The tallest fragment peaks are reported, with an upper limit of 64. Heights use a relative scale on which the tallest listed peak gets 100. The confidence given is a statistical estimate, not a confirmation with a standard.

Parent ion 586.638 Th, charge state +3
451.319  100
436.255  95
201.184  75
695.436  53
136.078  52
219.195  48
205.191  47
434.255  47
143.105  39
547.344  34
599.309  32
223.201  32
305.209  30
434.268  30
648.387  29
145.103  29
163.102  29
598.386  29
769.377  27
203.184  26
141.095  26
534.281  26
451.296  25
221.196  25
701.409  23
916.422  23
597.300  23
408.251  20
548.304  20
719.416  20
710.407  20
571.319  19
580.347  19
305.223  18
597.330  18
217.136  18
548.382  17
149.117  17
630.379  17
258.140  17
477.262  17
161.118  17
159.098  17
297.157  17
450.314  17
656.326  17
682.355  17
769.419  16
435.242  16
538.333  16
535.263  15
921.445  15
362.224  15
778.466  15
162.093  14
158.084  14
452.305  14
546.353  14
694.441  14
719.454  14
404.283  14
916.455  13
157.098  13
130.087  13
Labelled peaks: y1 at 451.319, y2 at 598.386, y3 at 695.436, b1 at 436.255, b2 at 599.309, b5 at 916.455, y5-H2O++ at 477.262, b3-H2O at 682.355, b4-H2O at 769.377, a1 at 408.251, a2 at 571.319, imm Y at 136.078
Best hit: (itraq8)-MYTSEM(ox)PFK(itraq8)
Match confidence: very high, 99%
Modifications: an iTRAQ 8-plex tag on the N-terminus, oxidation on M6 and an iTRAQ 8-plex tag on K9
Share of listed intensity explained: 29%
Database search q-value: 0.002
Species: Felis catus
Order not shown by the fragments: T3-E5

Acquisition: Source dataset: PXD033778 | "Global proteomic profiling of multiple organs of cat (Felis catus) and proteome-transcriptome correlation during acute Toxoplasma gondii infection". The sample was sourced from Felis catus. Sample details: time: 7 days post-infection. The protein sample was treated with trypsin for digestion. Data were collected on TripleTOF 5600.